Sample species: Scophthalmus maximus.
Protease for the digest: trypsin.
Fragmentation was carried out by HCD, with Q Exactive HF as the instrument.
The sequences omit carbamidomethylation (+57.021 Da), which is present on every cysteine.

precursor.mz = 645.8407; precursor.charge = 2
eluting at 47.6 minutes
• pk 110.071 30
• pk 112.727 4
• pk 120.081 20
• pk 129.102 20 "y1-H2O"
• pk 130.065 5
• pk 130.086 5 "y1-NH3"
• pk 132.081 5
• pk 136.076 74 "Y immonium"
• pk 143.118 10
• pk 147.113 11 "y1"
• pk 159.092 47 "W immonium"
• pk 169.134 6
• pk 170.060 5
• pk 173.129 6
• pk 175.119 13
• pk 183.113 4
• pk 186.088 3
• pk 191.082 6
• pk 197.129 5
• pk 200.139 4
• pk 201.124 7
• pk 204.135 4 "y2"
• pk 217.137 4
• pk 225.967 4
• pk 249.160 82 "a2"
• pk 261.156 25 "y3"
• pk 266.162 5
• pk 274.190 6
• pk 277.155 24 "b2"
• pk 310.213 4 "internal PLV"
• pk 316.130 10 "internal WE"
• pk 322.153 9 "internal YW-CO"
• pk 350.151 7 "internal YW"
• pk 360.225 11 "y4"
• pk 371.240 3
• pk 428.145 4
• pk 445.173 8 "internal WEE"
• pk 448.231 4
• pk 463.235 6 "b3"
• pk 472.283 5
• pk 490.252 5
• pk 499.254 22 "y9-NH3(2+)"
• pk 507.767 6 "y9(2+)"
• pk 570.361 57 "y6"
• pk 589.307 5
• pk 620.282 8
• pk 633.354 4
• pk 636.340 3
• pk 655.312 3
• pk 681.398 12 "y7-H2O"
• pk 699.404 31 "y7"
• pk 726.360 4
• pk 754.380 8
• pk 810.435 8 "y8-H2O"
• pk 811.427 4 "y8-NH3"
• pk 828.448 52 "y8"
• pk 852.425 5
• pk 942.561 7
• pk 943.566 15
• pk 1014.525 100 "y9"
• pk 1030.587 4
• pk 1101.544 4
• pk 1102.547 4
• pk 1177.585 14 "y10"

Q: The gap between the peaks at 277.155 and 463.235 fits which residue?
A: Between the peaks lies a gap of 186.080, matching tryptophan (W), for which the residue mass is 186.079.

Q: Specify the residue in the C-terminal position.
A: Lysine (K)

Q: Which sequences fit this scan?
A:
1. IYWEEPLVGGK: 99%

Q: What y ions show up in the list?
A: y1, y2, y3, y4, y6, y7, y8, y9 and y10.

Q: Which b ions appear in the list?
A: b2 and b3.

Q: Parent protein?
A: non-specific serine/threonine protein kinase (F2P81_005470, A0A6A4TC17), residues 762 to 772 (other genes whose proteins hold it: 2).

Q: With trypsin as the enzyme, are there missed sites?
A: No missed sites.